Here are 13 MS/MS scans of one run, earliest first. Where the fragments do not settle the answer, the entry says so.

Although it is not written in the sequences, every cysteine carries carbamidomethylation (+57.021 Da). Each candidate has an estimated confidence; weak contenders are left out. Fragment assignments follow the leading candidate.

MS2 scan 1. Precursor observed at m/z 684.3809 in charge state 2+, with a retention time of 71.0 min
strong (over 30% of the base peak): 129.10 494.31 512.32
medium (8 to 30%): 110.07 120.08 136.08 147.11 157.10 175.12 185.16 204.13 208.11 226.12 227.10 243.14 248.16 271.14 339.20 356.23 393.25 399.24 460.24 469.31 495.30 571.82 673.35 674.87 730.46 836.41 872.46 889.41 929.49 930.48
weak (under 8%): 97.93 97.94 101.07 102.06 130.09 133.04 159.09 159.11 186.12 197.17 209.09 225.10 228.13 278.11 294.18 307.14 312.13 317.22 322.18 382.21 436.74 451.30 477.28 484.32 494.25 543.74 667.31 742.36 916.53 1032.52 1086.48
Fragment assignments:
147.11: y1
204.13: y2
317.22: y3
872.46: y8
436.74: y8++
929.49: y9
226.12: b2
339.20: b3
129.10: y1-H2O
130.09: y1-NH3
186.12: y2-H2O
208.11: b2-H2O
209.09: b2-NH3
322.18: b3-NH3
477.28: b5-H2O
101.07: a1
674.87: p-H2O++
133.04: imm C(cam)
Best candidate: QPIVGPCVQAIGK at M+1
Est. probability: 0.99
Alternatives: -
Modifications: only the fixed ones | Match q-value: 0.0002 | Order not fixed by the main ion series: Q1-P2, P6-A10

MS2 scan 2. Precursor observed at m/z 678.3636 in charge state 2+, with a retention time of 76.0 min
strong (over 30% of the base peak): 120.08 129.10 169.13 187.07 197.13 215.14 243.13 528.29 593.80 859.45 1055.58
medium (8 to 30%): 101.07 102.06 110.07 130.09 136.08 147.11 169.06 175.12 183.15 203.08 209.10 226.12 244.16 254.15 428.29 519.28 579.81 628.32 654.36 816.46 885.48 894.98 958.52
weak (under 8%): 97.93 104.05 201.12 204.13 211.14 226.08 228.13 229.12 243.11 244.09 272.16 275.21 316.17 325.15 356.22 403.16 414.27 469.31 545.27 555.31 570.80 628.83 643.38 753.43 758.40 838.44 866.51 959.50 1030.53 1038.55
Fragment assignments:
147.11: y1
428.29: y4
643.38: y6
758.40: y7
859.45: y8
958.52: y9
1055.58: y10
528.29: y10++
187.07: b2
129.10: y1-H2O
130.09: y1-NH3
201.12: y2-NH3
1038.55: y10-NH3
519.28: y10-H2O++
169.06: b2-H2O
102.06: a1
272.16: a3
Best candidate: EGIPVTDTNPLAK at M+1
Est. probability: 0.99
Alternatives: -
Modifications: none | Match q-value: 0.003 | Protein: Huntingtin (NEMVEDRAFT_v1g196942, A7RGU1) | Order not fixed by the main ion series: E1-G2, T8-N9, P10-A12

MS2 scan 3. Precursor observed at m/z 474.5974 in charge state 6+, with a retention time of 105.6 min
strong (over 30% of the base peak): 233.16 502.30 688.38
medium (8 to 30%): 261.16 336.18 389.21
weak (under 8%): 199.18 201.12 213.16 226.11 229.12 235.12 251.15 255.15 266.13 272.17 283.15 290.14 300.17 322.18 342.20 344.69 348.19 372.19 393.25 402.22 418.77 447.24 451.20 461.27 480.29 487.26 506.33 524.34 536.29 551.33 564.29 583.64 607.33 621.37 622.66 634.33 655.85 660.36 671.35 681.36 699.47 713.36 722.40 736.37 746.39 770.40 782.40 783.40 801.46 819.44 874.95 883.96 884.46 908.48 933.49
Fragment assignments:
480.29: y4
551.33: y5
908.48: y8
655.85: y11++
713.36: y12++
819.44: y14++
883.96: y15++
933.49: y16++
622.66: y16+++
660.36: y17+++
722.40: y19+++
266.13: b2
451.20: b4
226.11: b4++
564.29: b5
874.95: y15-H2O++
746.39: b7-H2O
536.29: a5
884.46: y15++ M+1
Best candidate: HQQGLISVLVEVIDHHKDELAPHVK at M+1
Est. probability: 0.90
Alternatives: -
Modifications: none | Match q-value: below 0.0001 | Protein: Uncharacterized protein (NEMVEDRAFT_v1g113641, A7SCR9) | Order not fixed by the main ion series: H1-Q2, Q3-G4, S7-V8, V12-I13, H15-K17, D18-L20, P22-K25

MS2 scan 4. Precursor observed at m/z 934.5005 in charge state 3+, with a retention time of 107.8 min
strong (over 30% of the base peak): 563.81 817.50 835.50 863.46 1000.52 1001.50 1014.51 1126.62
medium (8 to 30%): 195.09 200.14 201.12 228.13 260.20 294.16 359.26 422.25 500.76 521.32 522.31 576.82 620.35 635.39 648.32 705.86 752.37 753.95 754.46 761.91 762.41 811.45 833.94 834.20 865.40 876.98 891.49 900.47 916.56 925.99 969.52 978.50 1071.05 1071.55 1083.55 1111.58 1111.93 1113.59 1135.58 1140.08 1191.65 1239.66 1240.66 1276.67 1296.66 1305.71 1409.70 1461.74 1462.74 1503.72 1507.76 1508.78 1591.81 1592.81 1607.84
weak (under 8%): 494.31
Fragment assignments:
863.46: y7
1000.52: y8
500.76: y8++
1113.59: y9
1276.67: y10
1461.74: y12
422.25: b4
521.32: b5
761.91: b15++
294.16: int. GHV
762.41: b15++ M+1
1462.74: y12 M+1
Best candidate: VKGHVLAMSLMAVNAYIHPSILYDR at M+3
Est. probability: 0.65
Alternatives: VKGHVLAMSLMAVN[Deamidated]AYIHPSILYDR at M+2 [0.20]
Protein: Opine dehydrogenase domain-containing protein (NEMVEDRAFT_v1g179381, A7RLH1)

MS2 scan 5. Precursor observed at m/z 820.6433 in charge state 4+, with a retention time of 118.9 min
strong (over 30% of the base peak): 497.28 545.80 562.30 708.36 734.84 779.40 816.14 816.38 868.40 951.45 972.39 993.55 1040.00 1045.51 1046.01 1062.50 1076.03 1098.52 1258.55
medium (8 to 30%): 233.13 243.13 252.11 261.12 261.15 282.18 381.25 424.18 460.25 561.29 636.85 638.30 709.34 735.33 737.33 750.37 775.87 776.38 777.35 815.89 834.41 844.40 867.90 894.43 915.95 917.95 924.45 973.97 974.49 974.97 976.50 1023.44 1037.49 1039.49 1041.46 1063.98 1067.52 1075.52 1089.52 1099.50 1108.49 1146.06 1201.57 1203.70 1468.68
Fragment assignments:
261.15: y2
233.13: y4++
562.30: y5
844.40: y14++
917.95: y15++
1062.50: y18++
834.41: y21+++
243.13: b2
777.35: b6
1041.46: b8
868.40: b21+++
1023.44: b8-H2O
815.89: p-NH3++++
816.14: p-NH3++++ M+1
Best candidate: ELYAHYTYLSMAFHFDRDDINLPGFNK at M+2
Est. probability: 0.90
Alternatives: -
Modifications: none | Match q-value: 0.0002 | Protein: Ferritin (NEMVEDRAFT_v1g123261, A7SM22) | Order not fixed by the main ion series: E1-L2, Y3-Y6, T7-Y8, S10-A12, H14-N21, G24-F25, N26-K27

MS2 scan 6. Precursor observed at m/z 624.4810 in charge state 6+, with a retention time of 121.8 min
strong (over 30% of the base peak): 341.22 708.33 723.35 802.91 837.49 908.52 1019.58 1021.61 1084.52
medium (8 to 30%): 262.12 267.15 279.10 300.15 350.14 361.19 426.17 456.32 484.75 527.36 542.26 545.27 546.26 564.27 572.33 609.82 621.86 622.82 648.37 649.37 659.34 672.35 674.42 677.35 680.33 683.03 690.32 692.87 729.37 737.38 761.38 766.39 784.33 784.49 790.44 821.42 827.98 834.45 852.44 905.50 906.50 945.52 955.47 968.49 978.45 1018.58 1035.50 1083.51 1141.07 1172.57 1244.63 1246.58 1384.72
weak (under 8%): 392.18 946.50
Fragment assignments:
545.27: y5
708.33: y6
821.42: y7
968.49: y8
484.75: y8++
1083.51: y9
542.26: y9++
1246.58: y10
680.33: y11++
1384.72: b12
692.87: b12++
1084.52: b19++
723.35: b19+++
1141.07: b20++
690.32: y6-H2O
300.15: int. ADL
392.18: int. IYD
426.17: int. YDF
Best candidate: VILDTKDKIENDPHDTFADLVIYDFLYSHSSK at M+3
Est. probability: 0.90
Alternatives: -
Modifications: none | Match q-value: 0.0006 | Protein: Peptidase M16 C-terminal domain-containing protein (NEMVEDRAFT_v1g246739, A7SQB7) | Order not fixed by the main ion series: V1-D12, P13-D19, S28-K32

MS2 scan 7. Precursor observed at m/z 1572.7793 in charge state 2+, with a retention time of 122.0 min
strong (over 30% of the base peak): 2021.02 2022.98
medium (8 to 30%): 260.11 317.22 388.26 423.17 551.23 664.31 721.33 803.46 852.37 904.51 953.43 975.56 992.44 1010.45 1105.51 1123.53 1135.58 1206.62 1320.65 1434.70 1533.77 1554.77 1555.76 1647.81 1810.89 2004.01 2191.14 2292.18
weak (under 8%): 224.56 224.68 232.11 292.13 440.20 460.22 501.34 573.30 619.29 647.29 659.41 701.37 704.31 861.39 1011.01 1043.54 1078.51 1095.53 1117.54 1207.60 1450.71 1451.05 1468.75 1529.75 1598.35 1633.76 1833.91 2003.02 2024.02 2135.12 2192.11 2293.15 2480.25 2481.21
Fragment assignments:
317.22: y3
388.26: y4
501.34: y5
659.41: y7
803.46: y9
904.51: y10
975.56: y11
1135.58: y12
1206.62: y13
1320.65: y14
1434.70: y15
1533.77: y16
1647.81: y17
1810.89: y18
2021.02: y20
1011.01: y20++
2191.14: y22
2292.18: y23
2480.25: y25
260.11: b2
423.17: b3
551.23: b4
664.31: b5
721.33: b6
852.37: b7
953.43: b8
1010.45: b9
1123.53: b10
2003.02: y20-H2O
2004.01: y20-NH3
647.29: b5-NH3
704.31: b6-NH3
992.44: b9-H2O
1105.51: b10-H2O
232.11: a2
1095.53: a10
292.13: int. YQ
701.37: int. PIYNVN
Best candidate: CVYQLGMTGIPIYNVNNACATGSSALALGK at M+1
Est. probability: 0.99
Alternatives: -
Modifications: only the fixed ones | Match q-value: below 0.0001 | Protein: Sterol carrier protein 2 (NEMVEDRAFT_v1g207642, A7S6P2) | Order not fixed by the main ion series: C1-V2, P11-I12, G22-S23, S24-A25, L28-K30

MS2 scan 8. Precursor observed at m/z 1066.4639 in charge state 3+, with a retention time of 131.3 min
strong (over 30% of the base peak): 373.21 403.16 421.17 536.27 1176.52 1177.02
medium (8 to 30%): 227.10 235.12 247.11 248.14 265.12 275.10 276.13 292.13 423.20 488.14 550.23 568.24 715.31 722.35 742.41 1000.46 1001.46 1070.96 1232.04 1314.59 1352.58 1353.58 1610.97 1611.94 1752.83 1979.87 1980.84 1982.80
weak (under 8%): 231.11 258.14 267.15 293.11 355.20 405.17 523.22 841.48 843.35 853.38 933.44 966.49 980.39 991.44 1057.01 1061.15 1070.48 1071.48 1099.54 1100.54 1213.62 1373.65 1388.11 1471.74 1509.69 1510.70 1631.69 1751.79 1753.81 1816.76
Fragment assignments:
373.21: y3
536.27: y4
722.35: y5
853.38: y6
1000.46: y7
1099.54: y8
1509.69: y11
1751.79: y15
1070.48: y18++
1176.52: y20++
1314.59: y22++
1388.11: y23++
293.11: b2
421.17: b3
568.24: b4
715.31: b5
258.14: y2-H2O
355.20: y3-H2O
1232.04: y21-H2O++
275.10: b2-H2O
403.16: b3-H2O
550.23: b4-H2O
265.12: a2
227.10: int. Q[Deamidated]P
248.14: int. QF-CO
276.13: int. QF
292.13: int. YQ
423.20: int. QFF
488.14: int. PDCD
1001.46: y7 M+1
1100.54: y8 M+1
1177.02: y20++ M+1
1510.70: y11 M+1
Best candidate: EYQFFQ[Deamidated]PDCDLGGGAHCIVFMWYPEK at M+2
Est. probability: 0.80
Alternatives: EYQFFQPDCDLGGGAHCIVFMWYPEK at M+3 [0.10]
Protein: TCTP domain-containing protein (NEMVEDRAFT_v1g132059, A7SUA9)

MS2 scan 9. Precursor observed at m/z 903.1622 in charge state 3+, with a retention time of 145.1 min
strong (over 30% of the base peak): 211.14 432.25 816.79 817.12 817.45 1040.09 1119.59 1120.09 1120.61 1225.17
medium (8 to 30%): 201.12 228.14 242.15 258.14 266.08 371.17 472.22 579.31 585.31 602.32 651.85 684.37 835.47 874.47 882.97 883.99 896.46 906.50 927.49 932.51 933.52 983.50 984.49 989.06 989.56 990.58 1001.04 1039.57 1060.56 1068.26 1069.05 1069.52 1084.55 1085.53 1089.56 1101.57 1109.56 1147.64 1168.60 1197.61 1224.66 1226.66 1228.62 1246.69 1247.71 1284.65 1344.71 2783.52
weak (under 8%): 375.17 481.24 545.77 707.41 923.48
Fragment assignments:
432.25: y4
579.31: y5
707.41: y6
835.47: y7
906.50: y8
1147.64: y10
882.97: y15++
932.51: y16++
989.06: y17++
1039.57: y18++
1119.59: y19++
1224.66: y21++
258.14: b3
817.45: y7-H2O
874.47: y15-NH3++
923.48: b9-H2O
371.17: int. PLC
375.17: int. LCT
585.31: int. PLCTL
684.37: int. PLCTLV
989.56: y17++ M+1
1120.09: y19++ M+1
1225.17: y21++ M+1
Best candidate: TGVPLCTLVNQYLVQLAQKFPSTK at M+2
Est. probability: 0.99
Alternatives: -
Modifications: only the fixed ones | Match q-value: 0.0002 | Protein: Phosducin domain-containing protein (NEMVEDRAFT_v1g119091, A7SI18) | Order not fixed by the main ion series: T1-V3, P4-L5, N10-V14, Q15-L16, P21-K24

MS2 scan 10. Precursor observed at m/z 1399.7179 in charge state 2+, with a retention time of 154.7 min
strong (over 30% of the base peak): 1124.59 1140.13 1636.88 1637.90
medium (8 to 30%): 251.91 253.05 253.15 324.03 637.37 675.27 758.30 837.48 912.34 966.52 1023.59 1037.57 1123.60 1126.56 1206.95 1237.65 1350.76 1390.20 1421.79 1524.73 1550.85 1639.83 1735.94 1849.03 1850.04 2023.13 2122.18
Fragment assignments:
637.37: y6
837.48: y8
966.52: y9
1037.57: y10
1124.59: y11
1350.76: y13
1421.79: y14
1636.88: y16
1735.94: y17
1849.03: y18
2122.18: y21
675.27: b8
758.30: b9-H2O
1390.20: p-NH3++
1637.90: y16 M+1
1850.04: y18 M+1
Best candidate: DGSSGDGVTTALVSQALLSAESIAGSFKK at M+2
Est. probability: 0.90
Alternatives: -
Modifications: none | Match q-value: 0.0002 | Protein: Transcobalamin-like C-terminal domain-containing protein (NEMVEDRAFT_v1g241193, A7RWL1) | Order not fixed by the main ion series: D1-V8, T9-A11, S14-Q15, S22-I23, A24-K29

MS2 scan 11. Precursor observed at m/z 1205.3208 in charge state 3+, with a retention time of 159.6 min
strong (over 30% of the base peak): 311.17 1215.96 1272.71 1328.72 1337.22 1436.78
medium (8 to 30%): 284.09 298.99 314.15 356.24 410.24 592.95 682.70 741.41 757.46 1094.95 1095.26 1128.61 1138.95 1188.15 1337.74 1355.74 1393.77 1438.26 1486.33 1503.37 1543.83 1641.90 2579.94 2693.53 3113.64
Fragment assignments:
757.46: y7
1355.74: y12
1272.71: y23++
1337.22: y24++
1393.77: y25++
1543.83: y28++
1641.90: y30++
741.41: b7
3113.64: b29
1337.74: y12-H2O
1328.72: y24-NH3++
314.15: b3-H2O
311.17: int. PVN
410.24: int. PVNV
Best candidate: LSMPVNVSLQ[Deamidated]GLFTDLEVSKVEELNLAANQLLK
Est. probability: 0.30
Alternatives: LSMPVNVSLQGLFTDLEVSKVEELNLAANQLLK at M+1 [0.30]; LSMPVN[Deamidated]VSLQGLFTDLEVSKVEELNLAANQLLK [0.20]
Protein: Alpha-mannosidase (NEMVEDRAFT_v1g244860, A7SFA1)

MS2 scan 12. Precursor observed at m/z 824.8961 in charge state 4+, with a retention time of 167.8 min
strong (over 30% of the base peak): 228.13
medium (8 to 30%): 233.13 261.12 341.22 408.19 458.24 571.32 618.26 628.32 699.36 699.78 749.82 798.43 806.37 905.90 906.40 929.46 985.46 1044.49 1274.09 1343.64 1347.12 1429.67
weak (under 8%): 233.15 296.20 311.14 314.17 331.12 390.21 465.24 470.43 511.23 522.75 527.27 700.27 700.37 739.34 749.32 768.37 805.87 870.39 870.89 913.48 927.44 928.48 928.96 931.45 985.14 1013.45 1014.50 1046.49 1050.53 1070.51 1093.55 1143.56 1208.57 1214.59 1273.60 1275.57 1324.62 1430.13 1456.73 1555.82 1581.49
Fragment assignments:
390.21: y3
527.27: y4
628.32: y5
699.36: y6
798.43: y7
929.46: y8
465.24: y8++
1044.49: y9
522.75: y9++
1143.56: y10
1214.59: y11
1343.64: y12
1456.73: y13
1555.82: y14
1273.60: y22++
1347.12: y23++
985.14: y25+++
228.13: b2
341.22: b3
1324.62: b23-H2O++
233.13: int. PY-CO
261.12: int. PY
311.14: int. YF
314.17: int. LEA
408.19: int. PYF
1274.09: y22++ M+1
Best candidate: INLPYFMDDETVHYVLEAVDMVATHGWK at M+3
Est. probability: 0.99
Alternatives: -
Modifications: none | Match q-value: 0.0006 | Protein: Aminotransferase class V domain-containing protein (NEMVEDRAFT_v1g121164, A7SK32) | Order not fixed by the main ion series: I1-N2, P4-Y5, M7-Y14, G26-K28

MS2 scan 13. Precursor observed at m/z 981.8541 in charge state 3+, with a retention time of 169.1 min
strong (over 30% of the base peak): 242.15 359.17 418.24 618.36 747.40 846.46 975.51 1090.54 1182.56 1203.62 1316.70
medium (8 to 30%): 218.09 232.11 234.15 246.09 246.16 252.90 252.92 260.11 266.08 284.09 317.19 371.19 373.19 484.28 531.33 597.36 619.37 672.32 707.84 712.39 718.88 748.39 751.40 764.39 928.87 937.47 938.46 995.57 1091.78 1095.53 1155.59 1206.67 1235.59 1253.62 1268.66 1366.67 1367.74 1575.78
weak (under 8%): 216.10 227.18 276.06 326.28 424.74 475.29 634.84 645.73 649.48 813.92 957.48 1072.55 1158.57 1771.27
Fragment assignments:
246.16: y2
317.19: y3
418.24: y4
531.33: y5
618.36: y6
747.40: y7
846.46: y8
975.51: y9
1090.54: y10
1203.62: y11
1316.70: y12
242.15: b2
371.19: b3
484.28: b4
597.36: b5
712.39: b6
1155.59: b10
1268.66: b11
634.84: b11++
1367.74: b12
764.39: b13++
813.92: b14++
227.18: int. LI
232.11: int. VC-CO
260.11: int. VC
359.17: int. VCV
373.19: int. LVC
Best candidate: IQELIDDKEALVCVLIDEVESLTAAR at M+1
Est. probability: 0.99
Alternatives: -
Modifications: only the fixed ones | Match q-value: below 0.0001 | Protein: Pachytene checkpoint protein 2 homolog (NEMVEDRAFT_v1g139090, A7SZE7) | Order not fixed by the main ion series: I1-Q2, D7-A10, A25-R26

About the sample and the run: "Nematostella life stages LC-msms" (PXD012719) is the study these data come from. In terms of species, the sample is from Nematostella vectensis. The proteins had been digested by trypsin. Fragmentation was carried out by HCD, with Q Exactive as the instrument.